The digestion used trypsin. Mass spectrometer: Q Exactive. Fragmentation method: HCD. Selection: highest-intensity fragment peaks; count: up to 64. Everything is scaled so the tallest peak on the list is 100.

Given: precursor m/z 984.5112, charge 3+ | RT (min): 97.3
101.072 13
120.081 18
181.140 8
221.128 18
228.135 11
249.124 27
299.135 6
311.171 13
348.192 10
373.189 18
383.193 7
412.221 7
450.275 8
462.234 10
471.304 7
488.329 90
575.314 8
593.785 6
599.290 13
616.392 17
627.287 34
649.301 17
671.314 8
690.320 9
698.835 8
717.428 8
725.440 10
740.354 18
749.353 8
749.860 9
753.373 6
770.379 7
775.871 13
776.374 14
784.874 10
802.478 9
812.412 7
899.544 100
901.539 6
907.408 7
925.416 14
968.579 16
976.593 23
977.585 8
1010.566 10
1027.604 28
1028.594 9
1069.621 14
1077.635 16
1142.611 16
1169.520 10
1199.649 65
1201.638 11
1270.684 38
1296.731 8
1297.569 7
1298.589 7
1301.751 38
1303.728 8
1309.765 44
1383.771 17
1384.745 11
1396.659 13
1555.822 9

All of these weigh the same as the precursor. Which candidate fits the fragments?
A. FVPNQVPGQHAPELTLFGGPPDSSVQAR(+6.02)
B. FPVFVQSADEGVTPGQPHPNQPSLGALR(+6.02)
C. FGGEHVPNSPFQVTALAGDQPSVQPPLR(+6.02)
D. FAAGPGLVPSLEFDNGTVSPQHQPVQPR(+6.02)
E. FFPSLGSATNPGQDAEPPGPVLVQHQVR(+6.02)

C: FGGEHVPNSPFQVTALAGDQPSVQPPLR(+6.02). Tally of matched b and y ions: 1 for A, 1 for B, 19 for C, 2 for D and 1 for E.

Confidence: confident
Fragment matches: 181.140 y1, 488.329 y4, 616.392 y5, 802.478 y7, 899.544 y8, 450.275 y8^2+, 1027.604 y9, 1142.611 y10, 1199.649 y11, 1270.684 y12, 1383.771 y13, 627.287 b6, 925.416 b9, 1169.520 b11, 649.301 b12^2+, 1396.659 b13, 698.835 b13^2+, 749.353 b14^2+, 784.874 b15^2+, 471.304 y4-NH3, 1010.566 y9-NH3, 907.408 b9-H2O, 690.320 b13-NH3^2+, 740.354 b14-H2O^2+, 775.871 b15-H2O^2+, 776.374 b15-NH3^2+, 599.290 a6, 228.135 internal-QV, 299.135 internal-PNS, 311.171 internal-VPN, 373.189 internal-PFQ, 412.221 internal-QPSV, 671.314 internal-PNSPFQ, 101.072 Imm-Q, 120.081 Imm-F, 749.860 b14^2+ isotope